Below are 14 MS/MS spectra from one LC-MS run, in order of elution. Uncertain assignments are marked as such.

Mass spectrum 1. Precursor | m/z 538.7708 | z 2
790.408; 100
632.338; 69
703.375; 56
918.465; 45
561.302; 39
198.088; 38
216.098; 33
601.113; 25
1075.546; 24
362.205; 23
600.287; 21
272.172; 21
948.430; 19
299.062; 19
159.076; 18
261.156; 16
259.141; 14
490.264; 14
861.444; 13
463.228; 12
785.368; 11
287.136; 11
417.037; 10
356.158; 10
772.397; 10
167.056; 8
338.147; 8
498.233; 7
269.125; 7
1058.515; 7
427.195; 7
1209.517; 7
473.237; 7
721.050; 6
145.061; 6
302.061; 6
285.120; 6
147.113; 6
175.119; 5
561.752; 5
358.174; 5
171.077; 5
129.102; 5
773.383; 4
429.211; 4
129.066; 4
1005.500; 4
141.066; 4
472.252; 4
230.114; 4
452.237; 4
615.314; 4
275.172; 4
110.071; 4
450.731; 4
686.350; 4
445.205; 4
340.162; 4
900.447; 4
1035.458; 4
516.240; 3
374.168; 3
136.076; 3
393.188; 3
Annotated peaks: 790.408 [y7], 632.338 [y5], 198.088 [b3-18], 216.098 [b3], 259.141 [a4], 861.444 [y8], 287.136 [b4], 772.397 [y7-18], 269.125 [b4-18], 427.195 [b6-18], 358.174 [b5], 773.383 [y7-17], 129.066 [b2], 1005.500 [y10], 230.114 [internal SAA], 615.314 [y5-17], 445.205 [b6], 340.162 [b5-18]
Best match: AGSAASREISQ (confidence 85%); else AGSAASERISQ (confidence 10%)
The order of two neighbouring residues is in doubt.
Precursor mass error: +1.2 ppm
Precursor neutral mass: 1075.527 Da

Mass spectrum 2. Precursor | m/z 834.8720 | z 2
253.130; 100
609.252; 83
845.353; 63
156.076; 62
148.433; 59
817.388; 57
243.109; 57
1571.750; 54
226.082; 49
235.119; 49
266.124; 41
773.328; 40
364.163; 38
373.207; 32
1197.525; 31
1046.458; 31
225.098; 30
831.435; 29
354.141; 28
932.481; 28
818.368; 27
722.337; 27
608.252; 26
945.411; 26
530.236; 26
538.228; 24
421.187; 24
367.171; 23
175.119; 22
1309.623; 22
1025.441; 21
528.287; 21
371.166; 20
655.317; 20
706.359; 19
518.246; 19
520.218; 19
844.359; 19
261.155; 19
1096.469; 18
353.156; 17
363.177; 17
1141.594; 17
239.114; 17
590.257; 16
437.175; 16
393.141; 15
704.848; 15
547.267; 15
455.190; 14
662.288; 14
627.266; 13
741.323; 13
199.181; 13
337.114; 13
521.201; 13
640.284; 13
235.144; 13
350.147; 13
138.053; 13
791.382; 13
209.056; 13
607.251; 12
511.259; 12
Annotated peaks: 253.130 [y2], 156.076 [y1], 243.109 [b2], 226.082 [b2-17], 235.119 [y2-18], 364.163 [y3-17], 1197.525 [y10], 225.098 [b2-18], 354.141 [b3-17], 530.236 [internal QYTH], 367.171 [internal THQ], 1025.441 [y8], 371.166 [b3], 518.246 [y4], 1096.469 [y9], 353.156 [b3-18], 363.177 [y3-18], 590.257 [y10-18^2], 455.190 [b4-17], 627.266 [b6-17]
Best match: QNQTTADQYTHQPH (confidence 99%)
Precursor mass error: +0.4 ppm
Precursor neutral mass: 1667.729 Da

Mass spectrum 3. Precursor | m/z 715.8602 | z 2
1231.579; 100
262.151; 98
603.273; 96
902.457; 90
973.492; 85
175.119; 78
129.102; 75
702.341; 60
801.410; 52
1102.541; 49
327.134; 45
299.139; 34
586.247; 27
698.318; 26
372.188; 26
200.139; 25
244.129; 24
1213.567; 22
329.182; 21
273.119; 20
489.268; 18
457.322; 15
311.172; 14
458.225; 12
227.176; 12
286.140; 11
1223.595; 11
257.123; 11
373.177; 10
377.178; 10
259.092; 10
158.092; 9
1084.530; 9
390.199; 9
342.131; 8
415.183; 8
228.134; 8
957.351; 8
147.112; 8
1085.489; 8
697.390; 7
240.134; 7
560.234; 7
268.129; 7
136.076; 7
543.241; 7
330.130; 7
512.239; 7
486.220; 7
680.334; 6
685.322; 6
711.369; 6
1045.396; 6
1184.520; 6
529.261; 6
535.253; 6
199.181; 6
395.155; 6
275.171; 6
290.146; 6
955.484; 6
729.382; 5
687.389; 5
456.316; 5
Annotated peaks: -
Best match: unidentified
Precursor neutral mass: 1429.706 Da

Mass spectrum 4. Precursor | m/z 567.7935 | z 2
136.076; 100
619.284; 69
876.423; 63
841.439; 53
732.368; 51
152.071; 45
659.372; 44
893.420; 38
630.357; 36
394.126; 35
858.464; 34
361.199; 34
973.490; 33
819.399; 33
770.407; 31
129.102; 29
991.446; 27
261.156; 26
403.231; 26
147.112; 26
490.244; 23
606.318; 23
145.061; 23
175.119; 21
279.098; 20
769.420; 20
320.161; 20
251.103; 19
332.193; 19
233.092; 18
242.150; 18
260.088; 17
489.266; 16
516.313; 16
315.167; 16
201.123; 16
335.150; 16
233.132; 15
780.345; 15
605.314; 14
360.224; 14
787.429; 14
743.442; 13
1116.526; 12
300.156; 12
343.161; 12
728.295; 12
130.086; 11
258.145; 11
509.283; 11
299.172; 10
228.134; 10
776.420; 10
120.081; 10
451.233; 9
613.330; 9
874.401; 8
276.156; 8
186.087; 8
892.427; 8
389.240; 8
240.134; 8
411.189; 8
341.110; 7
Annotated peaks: -
Best match: no confident match
Precursor neutral mass: 1133.572 Da

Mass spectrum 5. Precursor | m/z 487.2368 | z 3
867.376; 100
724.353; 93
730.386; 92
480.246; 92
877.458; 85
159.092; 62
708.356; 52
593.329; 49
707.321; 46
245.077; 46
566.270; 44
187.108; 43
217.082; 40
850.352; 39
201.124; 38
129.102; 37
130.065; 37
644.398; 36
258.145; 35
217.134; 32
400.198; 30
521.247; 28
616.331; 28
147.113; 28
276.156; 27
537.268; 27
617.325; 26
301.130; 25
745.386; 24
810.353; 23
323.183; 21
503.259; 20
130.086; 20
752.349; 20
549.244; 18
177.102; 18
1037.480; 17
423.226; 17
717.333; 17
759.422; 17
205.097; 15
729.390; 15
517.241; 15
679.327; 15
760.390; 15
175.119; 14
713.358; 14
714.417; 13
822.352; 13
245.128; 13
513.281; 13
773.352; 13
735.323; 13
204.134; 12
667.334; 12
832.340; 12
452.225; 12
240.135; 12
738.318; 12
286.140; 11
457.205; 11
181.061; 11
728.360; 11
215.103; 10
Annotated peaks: 867.376 [b6], 724.353 [a5], 480.246 [y4], 159.092 [Imm-W], 708.356 [y6], 593.329 [y5], 566.270 [b4], 850.352 [b6-17], 129.102 [y1-18], 258.145 [y2-18], 147.113 [y1], 276.156 [y2], 323.183 [b2], 130.086 [y1-17], 752.349 [b5], 549.244 [b4-17], 1037.480 [b8], 423.226 [y3], 735.323 [b5-17], 452.225 [b3], 286.140 [internal DIG]
Best match: [Carbamidomethyl]-HKENWDIGFEK (confidence 35%); else H[Carbamidomethyl]KENWDIGFEK (confidence 25%); else HK[Carbamidomethyl]ENWDIGFEK (confidence 15%); else another sequence or form (confidence 25%)
The peaks do not settle the modification site.
Precursor neutral mass: 1458.689 Da

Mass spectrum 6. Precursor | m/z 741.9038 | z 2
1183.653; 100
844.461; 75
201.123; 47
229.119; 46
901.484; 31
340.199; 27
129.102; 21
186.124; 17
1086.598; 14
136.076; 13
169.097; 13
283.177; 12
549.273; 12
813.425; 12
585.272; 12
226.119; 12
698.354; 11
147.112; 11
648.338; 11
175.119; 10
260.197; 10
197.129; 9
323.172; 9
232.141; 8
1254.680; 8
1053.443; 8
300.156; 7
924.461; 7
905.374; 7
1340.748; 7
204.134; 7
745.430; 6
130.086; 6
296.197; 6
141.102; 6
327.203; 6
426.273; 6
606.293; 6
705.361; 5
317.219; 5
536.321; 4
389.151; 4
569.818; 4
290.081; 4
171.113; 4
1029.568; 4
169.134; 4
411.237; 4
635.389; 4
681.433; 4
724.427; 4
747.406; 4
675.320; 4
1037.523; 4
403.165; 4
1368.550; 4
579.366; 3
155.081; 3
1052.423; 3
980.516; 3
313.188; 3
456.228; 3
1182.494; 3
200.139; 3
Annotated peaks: 1183.653 [y10], 844.461 [y7], 201.123 [a2], 229.119 [b2], 340.199 [internal PGK[Carbamidomethyl]], 129.102 [y1-18], 1086.598 [y9], 169.097 [internal AP], 283.177 [internal K[Carbamidomethyl]P], 549.273 [y4], 585.272 [internal PVVC[Carbamidomethyl]E], 226.119 [internal APG], 698.354 [internal PVVC[Carbamidomethyl]EL], 147.112 [y1], 648.338 [y5], 260.197 [y2], 197.129 [internal PV], 1254.680 [y11], 300.156 [b3], 130.086 [y1-17], 296.197 [internal PVV], 141.102 [internal AP-28], 536.321 [internal PGK[Carbamidomethyl]PV], 389.151 [internal VC[Carbamidomethyl]E], 290.081 [internal C[Carbamidomethyl]E], 1029.568 [y8], 169.134 [internal PV-28], 411.237 [internal APGK[Carbamidomethyl]], 635.389 [internal PGK[Carbamidomethyl]PVV], 747.406 [y6], 403.165 [internal C[Carbamidomethyl]EL], 155.081 [internal PG], 456.228 [internal PVVC[Carbamidomethyl]]
Best match: DLAPGK[Carbamidomethyl]PVVC[Carbamidomethyl]ELK (confidence 75%); else another sequence or form (confidence 25%)
Precursor neutral mass: 1481.793 Da

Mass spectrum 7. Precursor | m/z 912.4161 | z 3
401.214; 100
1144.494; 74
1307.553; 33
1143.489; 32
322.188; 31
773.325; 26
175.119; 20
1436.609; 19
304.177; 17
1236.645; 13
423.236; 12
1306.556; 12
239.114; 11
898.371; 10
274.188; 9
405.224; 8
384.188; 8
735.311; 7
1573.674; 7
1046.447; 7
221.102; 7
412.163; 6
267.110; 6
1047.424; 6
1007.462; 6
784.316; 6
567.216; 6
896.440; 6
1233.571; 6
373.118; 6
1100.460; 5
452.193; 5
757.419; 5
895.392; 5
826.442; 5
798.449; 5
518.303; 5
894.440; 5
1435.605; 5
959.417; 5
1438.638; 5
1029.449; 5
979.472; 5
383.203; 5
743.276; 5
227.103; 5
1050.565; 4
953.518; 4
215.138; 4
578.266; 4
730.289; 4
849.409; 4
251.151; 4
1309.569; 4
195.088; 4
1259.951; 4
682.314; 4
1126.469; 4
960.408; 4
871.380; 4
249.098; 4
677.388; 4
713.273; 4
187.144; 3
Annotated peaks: 401.214 [y3], 1144.494 [y9 13C], 1307.553 [y10 13C], 1143.489 [y9], 322.188 [b3], 773.325 [y6], 175.119 [y1], 1436.609 [y11 13C], 304.177 [b3-18], 423.236 [b4], 1306.556 [y10], 239.114 [internal HT], 405.224 [b4-18], 384.188 [y3-17], 1046.447 [y8], 221.102 [internal HT-18], 267.110 [internal HE], 373.118 [internal PC[Carbamidomethyl]D], 1435.605 [y11], 383.203 [y3-18], 227.103 [internal PE], 215.138 [internal TL], 251.151 [internal LH], 1126.469 [y9-17], 249.098 [internal HE-18], 187.144 [internal TL-28]
Best match: ALHTLGTPAN[Deamidated]GQHEYPSWPC[Carbamidomethyl]DPER as its M+1 isotope (confidence 80%); else ALHTLGTPANGQ[Deamidated]HEYPSWPC[Carbamidomethyl]DPER as its M+1 isotope (confidence 10%)
Precursor neutral mass: 2734.226 Da (M+1 peak)

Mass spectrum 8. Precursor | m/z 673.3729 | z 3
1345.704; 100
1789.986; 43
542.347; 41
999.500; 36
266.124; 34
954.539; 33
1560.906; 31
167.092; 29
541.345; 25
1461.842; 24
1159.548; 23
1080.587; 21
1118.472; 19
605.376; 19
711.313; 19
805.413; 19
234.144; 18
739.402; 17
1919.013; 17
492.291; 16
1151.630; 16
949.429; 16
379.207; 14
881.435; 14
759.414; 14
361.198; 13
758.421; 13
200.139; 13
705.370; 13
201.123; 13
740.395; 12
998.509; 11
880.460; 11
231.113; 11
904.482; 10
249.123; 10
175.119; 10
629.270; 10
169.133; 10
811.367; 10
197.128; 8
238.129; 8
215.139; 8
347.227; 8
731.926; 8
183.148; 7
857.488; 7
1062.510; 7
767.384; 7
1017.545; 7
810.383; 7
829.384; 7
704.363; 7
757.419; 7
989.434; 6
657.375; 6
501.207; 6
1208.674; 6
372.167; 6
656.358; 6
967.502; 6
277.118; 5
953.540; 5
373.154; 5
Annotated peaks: -
Best match: not identified
Precursor neutral mass: 2017.097 Da

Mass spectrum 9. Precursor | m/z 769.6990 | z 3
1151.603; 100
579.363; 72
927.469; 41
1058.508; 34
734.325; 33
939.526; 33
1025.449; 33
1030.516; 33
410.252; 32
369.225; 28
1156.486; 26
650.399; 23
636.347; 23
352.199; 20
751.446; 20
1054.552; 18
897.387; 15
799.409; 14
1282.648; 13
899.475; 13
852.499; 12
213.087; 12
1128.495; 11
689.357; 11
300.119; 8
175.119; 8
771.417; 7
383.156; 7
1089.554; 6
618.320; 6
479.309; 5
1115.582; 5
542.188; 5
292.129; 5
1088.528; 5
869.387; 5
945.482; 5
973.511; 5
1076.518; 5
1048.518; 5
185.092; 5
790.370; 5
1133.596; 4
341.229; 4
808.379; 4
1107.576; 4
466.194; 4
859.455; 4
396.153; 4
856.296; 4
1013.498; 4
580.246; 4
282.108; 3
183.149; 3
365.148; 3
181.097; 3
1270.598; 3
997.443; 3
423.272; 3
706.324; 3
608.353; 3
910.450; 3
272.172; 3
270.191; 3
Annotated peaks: 1151.603 [y11], 579.363 [y5], 927.469 [b8-98], 1058.508 [b9-98], 734.325 [b6], 939.526 [y9], 1025.449 [b8], 410.252 [b4-98], 369.225 [y3], 1156.486 [b9], 650.399 [y6], 636.347 [b6-98], 352.199 [y3-17], 751.446 [y7], 1054.552 [y10], 897.387 [b7], 799.409 [b7-98], 1282.648 [y12], 852.499 [y8], 213.087 [internal PD], 1128.495 [a9], 300.119 [internal PDS], 175.119 [y1], 292.129 [internal YQ], 869.387 [a7], 185.092 [internal PD-28], 1133.596 [y11-18], 341.229 [b3], 282.108 [internal PDS-18], 1270.598 [b11-98], 706.324 [a6], 272.172 [y2], 270.191 [b2]
Best match: RLAS[Phospho]PEYQMPDSTTAPLPPR (confidence 99%)
Precursor mass error: -0.6 ppm
Precursor neutral mass: 2306.075 Da

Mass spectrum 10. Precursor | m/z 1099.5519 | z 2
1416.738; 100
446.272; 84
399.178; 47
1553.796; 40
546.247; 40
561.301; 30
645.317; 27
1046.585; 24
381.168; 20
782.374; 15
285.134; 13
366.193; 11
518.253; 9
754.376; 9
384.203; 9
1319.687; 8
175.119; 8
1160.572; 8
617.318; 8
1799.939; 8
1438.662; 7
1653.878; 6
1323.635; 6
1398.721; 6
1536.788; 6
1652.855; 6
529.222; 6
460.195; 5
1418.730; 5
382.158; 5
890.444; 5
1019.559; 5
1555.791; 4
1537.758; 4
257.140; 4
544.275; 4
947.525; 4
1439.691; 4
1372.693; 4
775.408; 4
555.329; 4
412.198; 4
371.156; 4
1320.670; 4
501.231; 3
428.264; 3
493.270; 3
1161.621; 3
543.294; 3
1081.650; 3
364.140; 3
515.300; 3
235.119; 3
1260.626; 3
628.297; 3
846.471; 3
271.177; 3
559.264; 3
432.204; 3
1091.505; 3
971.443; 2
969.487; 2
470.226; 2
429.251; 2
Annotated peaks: 1416.738 [y14], 446.272 [y4], 399.178 [b3], 1553.796 [y15], 546.247 [b4], 561.301 [y5], 645.317 [b5], 1046.585 [y10], 381.168 [b3-18], 782.374 [b6], 285.134 [internal FH], 518.253 [a4], 754.376 [a6], 384.203 [internal HFV], 1319.687 [y13], 175.119 [y1], 617.318 [a5], 1799.939 [y17], 1398.721 [y14-18], 1536.788 [y15-17], 1652.855 [y16], 529.222 [b4-17], 382.158 [b3-17], 257.140 [internal FH-28], 544.275 [y5-17], 947.525 [y9], 1439.691 [b13], 371.156 [internal PSAD], 428.264 [y4-18], 1161.621 [y11], 543.294 [y5-18], 235.119 [internal HP], 628.297 [b5-17], 846.471 [y8], 271.177 [y2-17], 432.204 [internal FHF], 470.226 [internal PSADV], 429.251 [y4-17]
Best match: NFHFVHPSADVTSVVN[Deamidated]GTIR (confidence 99%)
Precursor mass error: -1.1 ppm
Precursor neutral mass: 2197.089 Da

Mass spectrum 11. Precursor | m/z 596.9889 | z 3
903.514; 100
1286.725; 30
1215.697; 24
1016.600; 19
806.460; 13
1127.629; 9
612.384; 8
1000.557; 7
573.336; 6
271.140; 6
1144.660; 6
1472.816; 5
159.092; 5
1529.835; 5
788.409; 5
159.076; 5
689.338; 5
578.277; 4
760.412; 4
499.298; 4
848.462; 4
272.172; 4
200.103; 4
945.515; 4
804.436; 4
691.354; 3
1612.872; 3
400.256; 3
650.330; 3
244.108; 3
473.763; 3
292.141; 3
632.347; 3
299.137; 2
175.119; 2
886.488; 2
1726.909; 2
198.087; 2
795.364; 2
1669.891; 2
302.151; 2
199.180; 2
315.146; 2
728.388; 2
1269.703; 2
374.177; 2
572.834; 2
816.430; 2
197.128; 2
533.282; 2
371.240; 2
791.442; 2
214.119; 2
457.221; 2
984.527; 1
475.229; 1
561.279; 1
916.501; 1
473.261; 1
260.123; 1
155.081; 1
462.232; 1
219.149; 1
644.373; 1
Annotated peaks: 903.514 [y8], 1000.557 [y9], 788.409 [b7], 689.338 [b6], 578.277 [y5], 760.412 [a7], 804.436 [y7], 691.354 [y6], 175.119 [y1], 886.488 [y8-17], 816.430 [y15^2], 533.282 [a5], 984.527 [b9], 561.279 [b5]
Best match: RGEFAQVPVILGC[Carbamidomethyl]SVR as its M+1 isotope (confidence 90%)
Precursor neutral mass: 1787.945 Da (M+1 peak)

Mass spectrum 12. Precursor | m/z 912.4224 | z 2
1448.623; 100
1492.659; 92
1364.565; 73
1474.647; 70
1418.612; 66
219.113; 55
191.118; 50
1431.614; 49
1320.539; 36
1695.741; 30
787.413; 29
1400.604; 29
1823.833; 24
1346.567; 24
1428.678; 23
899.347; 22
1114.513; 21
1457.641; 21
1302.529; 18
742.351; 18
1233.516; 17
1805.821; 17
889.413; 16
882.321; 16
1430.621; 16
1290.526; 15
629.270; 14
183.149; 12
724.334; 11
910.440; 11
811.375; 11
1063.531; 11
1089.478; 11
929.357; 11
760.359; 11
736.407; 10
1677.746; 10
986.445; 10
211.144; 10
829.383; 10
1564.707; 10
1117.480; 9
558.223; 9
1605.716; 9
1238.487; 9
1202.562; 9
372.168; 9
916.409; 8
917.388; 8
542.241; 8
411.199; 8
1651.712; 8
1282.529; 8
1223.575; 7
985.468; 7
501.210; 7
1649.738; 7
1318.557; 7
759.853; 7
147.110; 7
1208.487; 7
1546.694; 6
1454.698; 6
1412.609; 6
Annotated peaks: 1492.659 [y13], 1474.647 [y13-18], 219.113 [b2], 191.118 [a2], 1457.641 [b13-18], 1089.478 [a9], 1677.746 [b15], 986.445 [b8], 1117.480 [b9], 1605.716 [y14], 411.199 [y8-17^2], 1282.529 [y11], 1546.694 [b14]
Best match: AFIPLYENMLSGTAMK with a calcium ion in place of two protons (+37.947 Da); the site is not settled (confidence 25%); else another sequence or form (confidence 75%)
Precursor neutral mass: 1822.830 Da

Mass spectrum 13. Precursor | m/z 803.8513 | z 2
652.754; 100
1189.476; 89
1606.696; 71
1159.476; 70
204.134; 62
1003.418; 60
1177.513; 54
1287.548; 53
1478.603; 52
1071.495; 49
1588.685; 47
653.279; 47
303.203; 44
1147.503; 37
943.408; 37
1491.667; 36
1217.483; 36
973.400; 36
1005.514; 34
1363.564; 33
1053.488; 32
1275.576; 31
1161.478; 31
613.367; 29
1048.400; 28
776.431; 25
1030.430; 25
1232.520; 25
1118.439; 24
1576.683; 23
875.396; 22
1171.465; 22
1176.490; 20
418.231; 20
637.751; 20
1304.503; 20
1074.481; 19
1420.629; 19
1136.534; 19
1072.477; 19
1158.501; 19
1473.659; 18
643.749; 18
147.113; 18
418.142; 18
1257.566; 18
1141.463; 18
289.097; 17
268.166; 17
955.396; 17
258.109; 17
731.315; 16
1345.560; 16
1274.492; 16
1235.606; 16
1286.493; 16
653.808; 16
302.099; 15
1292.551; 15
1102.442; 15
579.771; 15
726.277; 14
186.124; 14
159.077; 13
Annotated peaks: 1189.476 [b10], 1606.696 [prec], 204.134 [y2], 1071.495 [y9], 303.203 [y3], 1491.667 [y13], 1053.488 [y9-18], 1161.478 [a10], 1171.465 [b10-18], 418.231 [y4], 1304.503 [b11], 1420.629 [y12], 1473.659 [y13-18], 147.113 [y1], 1286.493 [b11-18], 302.099 [b3], 579.771 [y10^2], 186.124 [y2-18], 159.077 [a2]
Best match: DADFSPIEYLDVGK + a calcium ion in place of two protons (+37.947 Da) (site open) (confidence 90%)
Precursor neutral mass: 1605.688 Da

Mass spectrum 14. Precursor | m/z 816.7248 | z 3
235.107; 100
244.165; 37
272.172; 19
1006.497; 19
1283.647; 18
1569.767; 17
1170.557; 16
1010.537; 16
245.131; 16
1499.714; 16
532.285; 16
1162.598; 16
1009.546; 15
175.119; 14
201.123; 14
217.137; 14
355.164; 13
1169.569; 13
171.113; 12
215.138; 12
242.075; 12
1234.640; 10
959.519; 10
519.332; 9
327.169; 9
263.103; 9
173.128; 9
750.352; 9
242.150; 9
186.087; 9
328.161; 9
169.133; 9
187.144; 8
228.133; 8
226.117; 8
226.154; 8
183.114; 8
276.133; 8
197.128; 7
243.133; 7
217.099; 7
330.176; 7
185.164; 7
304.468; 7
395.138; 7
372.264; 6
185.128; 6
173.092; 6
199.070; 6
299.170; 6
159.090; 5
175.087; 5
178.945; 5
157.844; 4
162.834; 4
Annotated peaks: 235.107 [a2], 244.165 [y2], 1569.767 [y13], 532.285 [internal QQFK], 1009.546 [y8], 1169.569 [y9], 519.332 [y4], 263.103 [b2], 328.161 [internal AQQ], 226.154 [y2-18], 395.138 [internal C[Carbamidomethyl]YA], 372.264 [y3]
Best match: DFN[Deamidated]GSLMLADTLC[Carbamidomethyl]YAQQFKPK (confidence 40%); else DFNGSLMLADTLC[Carbamidomethyl]YAQ[Deamidated]QFKPK (confidence 25%); else DFNGSLMLADTLC[Carbamidomethyl]YAQQ[Deamidated]FKPK (confidence 25%)
The peaks do not settle the modification site.
Precursor neutral mass: 2447.153 Da

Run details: The digestion used trypsin. The mass spectrometer used for acquisition was Orbitrap Fusion Lumos.